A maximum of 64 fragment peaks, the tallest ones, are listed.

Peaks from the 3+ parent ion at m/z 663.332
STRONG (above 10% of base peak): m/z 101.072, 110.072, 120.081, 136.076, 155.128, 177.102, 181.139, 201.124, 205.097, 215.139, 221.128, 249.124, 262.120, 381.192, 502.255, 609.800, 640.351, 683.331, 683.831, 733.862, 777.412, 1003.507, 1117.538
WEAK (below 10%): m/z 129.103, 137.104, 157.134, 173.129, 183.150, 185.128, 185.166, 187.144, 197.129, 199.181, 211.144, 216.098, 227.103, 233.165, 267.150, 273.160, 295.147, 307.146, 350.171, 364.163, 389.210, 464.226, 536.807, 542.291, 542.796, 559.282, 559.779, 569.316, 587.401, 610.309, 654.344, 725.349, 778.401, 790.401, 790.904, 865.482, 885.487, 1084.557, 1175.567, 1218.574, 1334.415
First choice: GFGFITFTNPEHASVAMR[+6.0201]
Confidence: 0.99
Chemical formula: C84[13C]6H132N24O25S | Calculated mass: 1986.9717 Da | Share of listed intensity explained: 68% | Source protein: RNA-binding protein 3 (RBM3, P98179) | Location: 48-65 | Observed mass: 1986.974 Da
Annotation:
110.07: imm(H)
120.08: imm(F)
177.10: a2
181.14: y1
187.14: int IT-CO
197.13: int IT-H2O
205.10: b2
215.14: int IT
216.10: int TN
221.13: int TF-CO
227.10: int PE
249.12: int TF
262.12: b3
295.15: y2-NH3
350.17: int TFT
364.16: int PEH
389.21: y7(2+)
502.26: y9(2+)
559.28: y10(2+)
569.32: y5
609.80: y11(2+)
640.35: y6
683.33: y12(2+)
683.83: y12(2+)+i
725.35: y13-NH3(2+)
733.86: y13(2+)
777.41: y7
790.40: y14(2+)
790.90: y14(2+)+i
1003.51: y9
1117.54: y10

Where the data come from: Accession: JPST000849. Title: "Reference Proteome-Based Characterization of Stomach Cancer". Organism: Homo sapiens. Sample conditions: strain: SNU-1; material: cells; health: stomach cancer; fraction: fraction 7. Enzyme used for proteolysis: trypsin. The spectra come from Q Exactive, and fragmentation was by HCD.